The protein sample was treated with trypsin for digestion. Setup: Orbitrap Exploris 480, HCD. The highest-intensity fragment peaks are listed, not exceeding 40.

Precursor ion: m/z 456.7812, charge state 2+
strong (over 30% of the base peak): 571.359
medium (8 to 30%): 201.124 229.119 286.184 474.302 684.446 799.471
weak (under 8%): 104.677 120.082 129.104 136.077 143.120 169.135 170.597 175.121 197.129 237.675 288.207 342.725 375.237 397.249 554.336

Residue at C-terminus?
Arginine (R)

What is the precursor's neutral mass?
The m/z less the proton mass (1.00728), all multiplied by 2, is 911.548 Da.

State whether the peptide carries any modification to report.
No modification to report.

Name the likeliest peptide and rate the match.
1) LDLPVSLR, very strong, 99%

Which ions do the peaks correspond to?
| m/z | ion |
|---|---|
| 571.359 | y(5) |
| 286.184 | y(5)++ |
| 229.119 | b(2) |
| 684.446 | y(6) |
| 799.471 | y(7) |
| 474.302 | y(4) |
| 201.124 | a(2) |
| 375.237 | y(3) |
| 169.135 | internal-PV-CO |
| 175.121 | y(1) |
| 342.725 | y(6)++ |
| 197.129 | internal-PV |
| 554.336 | y(5)-NH3 |
| 288.207 | y(2) |
| 397.249 | internal-LPVS |

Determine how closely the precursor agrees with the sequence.
We calculate m/z 456.7793, so the error is +4.2 ppm.